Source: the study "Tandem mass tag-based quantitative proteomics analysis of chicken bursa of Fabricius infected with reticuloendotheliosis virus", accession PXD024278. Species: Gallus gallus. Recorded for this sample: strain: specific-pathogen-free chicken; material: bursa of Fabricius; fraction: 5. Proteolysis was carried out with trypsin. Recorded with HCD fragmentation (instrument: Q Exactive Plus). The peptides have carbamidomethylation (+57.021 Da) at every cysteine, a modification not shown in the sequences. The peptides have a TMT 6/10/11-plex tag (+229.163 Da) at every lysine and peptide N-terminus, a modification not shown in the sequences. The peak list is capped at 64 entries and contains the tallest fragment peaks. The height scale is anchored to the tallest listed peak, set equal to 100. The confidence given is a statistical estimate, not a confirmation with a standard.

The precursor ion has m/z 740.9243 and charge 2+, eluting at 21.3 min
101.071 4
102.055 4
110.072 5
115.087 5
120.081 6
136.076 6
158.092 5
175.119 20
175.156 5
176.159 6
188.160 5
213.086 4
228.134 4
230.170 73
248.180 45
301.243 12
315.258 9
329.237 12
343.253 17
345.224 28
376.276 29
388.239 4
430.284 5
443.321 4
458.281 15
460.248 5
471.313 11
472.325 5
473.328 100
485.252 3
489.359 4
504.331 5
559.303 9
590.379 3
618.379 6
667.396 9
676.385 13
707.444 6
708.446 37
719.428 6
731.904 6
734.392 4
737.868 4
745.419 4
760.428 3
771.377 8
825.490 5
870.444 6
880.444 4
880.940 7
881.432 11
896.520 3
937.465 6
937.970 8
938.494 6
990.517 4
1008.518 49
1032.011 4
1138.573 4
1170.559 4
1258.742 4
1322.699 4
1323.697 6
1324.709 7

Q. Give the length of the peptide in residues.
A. The peptide has 9 residues.

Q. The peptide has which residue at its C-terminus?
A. K, that is, lysine.

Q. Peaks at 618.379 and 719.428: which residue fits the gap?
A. Here the gap is 101.049, a match for threonine (T) with its residue mass of 101.048.

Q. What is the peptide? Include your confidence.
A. LQFTSSDPK
How sure: near certain

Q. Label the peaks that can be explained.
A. 101.07 Imm-Q, 120.08 Imm-F, 230.17 cleaved tag, 315.26 a1, 343.25 b1, 376.28 y1, 443.32 a2, 471.31 b2, 473.33 y2, 590.38 a3, 618.38 b3, 719.43 b4, 990.52 b7-H2O, 1008.52 b7